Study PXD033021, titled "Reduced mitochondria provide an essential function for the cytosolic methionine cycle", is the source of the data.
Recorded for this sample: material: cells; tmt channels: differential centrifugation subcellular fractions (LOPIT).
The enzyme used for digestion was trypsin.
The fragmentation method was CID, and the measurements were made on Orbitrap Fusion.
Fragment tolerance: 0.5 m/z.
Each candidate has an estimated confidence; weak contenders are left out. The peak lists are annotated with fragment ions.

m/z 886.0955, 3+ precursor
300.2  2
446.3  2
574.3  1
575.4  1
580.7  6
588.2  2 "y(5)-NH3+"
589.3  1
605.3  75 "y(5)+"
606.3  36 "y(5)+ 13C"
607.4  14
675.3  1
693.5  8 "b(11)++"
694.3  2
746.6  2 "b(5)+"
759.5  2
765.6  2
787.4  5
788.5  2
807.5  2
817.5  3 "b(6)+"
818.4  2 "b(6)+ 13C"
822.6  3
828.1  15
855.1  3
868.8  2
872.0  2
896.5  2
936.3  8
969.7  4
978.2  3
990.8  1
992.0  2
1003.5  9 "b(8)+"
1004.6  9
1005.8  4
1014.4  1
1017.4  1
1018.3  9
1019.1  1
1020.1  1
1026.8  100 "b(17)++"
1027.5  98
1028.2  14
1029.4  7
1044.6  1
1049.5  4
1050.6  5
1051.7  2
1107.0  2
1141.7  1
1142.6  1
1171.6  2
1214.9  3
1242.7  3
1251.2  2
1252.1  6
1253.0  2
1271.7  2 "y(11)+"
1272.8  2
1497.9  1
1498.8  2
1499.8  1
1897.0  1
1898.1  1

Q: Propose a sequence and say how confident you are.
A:
1. [TMT6plex]-SEQTAAADRPEGSLFFDPMAMR (near certain)

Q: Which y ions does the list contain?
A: y5 and y11.

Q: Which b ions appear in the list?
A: b5, b6, b8, b11 and b17.

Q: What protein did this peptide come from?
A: phosphoenolpyruvate carboxykinase (GTP) (PAPYR_1883, A0ABQ8UUK3), residues 531 to 552.

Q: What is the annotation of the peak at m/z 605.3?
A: The m/z 605.3 peak is y(5)+, meaning the last 5 residues (PMAMR), charge 1+.